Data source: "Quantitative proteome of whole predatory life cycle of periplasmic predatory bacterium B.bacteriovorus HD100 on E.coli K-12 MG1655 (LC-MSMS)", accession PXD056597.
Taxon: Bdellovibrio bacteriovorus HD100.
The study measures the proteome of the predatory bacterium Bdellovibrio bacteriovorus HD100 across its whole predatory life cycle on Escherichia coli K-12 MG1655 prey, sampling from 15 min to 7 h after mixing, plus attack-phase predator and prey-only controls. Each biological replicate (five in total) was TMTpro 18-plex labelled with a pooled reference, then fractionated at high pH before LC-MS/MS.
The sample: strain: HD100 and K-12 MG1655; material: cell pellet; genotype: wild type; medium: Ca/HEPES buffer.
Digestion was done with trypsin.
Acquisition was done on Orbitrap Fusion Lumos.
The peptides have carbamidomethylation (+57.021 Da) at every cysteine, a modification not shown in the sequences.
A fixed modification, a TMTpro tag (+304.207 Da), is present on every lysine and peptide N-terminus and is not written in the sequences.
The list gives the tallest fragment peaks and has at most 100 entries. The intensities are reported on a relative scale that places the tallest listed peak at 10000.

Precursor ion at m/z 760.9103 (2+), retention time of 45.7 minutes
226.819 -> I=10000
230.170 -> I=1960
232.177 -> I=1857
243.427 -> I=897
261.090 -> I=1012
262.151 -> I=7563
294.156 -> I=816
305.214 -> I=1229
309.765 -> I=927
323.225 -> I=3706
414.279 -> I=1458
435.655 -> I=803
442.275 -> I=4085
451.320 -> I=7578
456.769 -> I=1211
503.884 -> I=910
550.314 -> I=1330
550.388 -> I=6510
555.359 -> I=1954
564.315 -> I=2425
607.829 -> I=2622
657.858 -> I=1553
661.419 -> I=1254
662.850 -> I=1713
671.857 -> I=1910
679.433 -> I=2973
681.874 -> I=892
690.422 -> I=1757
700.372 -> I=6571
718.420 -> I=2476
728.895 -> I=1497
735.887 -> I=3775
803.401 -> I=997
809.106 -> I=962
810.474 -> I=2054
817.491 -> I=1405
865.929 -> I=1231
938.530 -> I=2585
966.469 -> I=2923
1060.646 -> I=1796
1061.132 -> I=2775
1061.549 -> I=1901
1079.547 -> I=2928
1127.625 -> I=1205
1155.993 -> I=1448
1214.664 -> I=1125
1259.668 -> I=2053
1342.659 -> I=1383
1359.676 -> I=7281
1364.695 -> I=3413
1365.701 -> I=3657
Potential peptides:
- HLYVGNVGDSR | 99%
Mods: only the fixed ones; Chemical formula: C60[13C]7H106N18[15N]2O20; Calculated monoisotopic mass: 1519.8068 Da; Explained intensity: 28%; From protein: Protein phosphatase (Bd0397, Q6MQR3); Organism: Bdellovibrio bacteriovorus; Measured neutral mass: 1519.806 Da; Residues the ladder does not order: G5-D9, S10-R11
Interpreted peaks: 262.151 is y2, 803.401 is y8, 966.469 is y9, 1079.547 is y10, 442.275 is b1, 555.359 is b2, 718.420 is b3, 817.491 is b4, 1259.668 is b9, 1061.549 is y10-H2O, 1127.625 is b8-NH3, 564.315 is b8-NH3++, 414.279 is a1, 690.422 is a3, 305.214 is whole tag